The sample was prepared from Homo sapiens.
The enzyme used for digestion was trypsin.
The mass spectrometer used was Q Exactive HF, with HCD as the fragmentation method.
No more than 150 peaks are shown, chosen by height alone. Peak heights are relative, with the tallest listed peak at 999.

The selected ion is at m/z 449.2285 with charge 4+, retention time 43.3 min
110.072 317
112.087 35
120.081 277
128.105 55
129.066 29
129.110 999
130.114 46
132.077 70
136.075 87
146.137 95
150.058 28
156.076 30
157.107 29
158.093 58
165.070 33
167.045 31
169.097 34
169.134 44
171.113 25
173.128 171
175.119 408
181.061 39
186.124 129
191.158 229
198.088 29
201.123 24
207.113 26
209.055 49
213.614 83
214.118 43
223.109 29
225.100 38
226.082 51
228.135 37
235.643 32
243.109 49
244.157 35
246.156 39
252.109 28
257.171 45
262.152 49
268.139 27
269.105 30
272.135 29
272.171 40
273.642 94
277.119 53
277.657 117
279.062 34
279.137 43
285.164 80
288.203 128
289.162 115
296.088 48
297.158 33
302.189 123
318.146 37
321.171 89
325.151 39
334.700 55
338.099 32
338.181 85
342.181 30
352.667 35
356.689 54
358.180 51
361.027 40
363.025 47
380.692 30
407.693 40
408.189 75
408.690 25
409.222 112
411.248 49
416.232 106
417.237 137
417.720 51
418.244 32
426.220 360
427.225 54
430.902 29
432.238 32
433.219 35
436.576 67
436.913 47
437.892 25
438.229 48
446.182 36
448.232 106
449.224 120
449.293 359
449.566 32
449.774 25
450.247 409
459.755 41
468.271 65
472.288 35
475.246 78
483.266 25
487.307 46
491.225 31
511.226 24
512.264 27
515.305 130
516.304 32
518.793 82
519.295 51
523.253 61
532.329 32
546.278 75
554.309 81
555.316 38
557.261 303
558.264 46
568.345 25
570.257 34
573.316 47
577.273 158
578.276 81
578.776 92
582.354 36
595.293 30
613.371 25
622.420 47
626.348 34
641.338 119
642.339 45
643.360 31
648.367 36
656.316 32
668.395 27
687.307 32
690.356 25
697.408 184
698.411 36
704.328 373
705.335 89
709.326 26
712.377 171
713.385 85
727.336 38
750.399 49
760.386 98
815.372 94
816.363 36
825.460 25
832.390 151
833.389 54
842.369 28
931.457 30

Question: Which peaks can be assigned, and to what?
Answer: H immonium at 110.072; R-NH3 immonium at 112.087; y1-H2O at 157.107; y1-NH3 at 158.093; y1 at 175.119; b2-H2O at 225.100; b2-NH3 at 226.082; b2 at 243.109; y4++ at 277.657; y2 at 288.203; y5++ at 321.171; y6++ at 356.689; internal IASH at 409.222; y3 at 417.237; y3 isotope at 418.244; y11+++ at 436.576; y11+++ isotope at 436.913; precursor++++ at 449.224; internal QRPT at 483.266; y4 at 554.309; y4 isotope at 555.316; b10++ at 577.273; y5 at 641.338; y5 isotope at 642.339; y6 at 712.377; y6 isotope at 713.385; y7 at 825.460

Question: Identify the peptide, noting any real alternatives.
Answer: NQEDQRPTIASHELR (secure, 99%)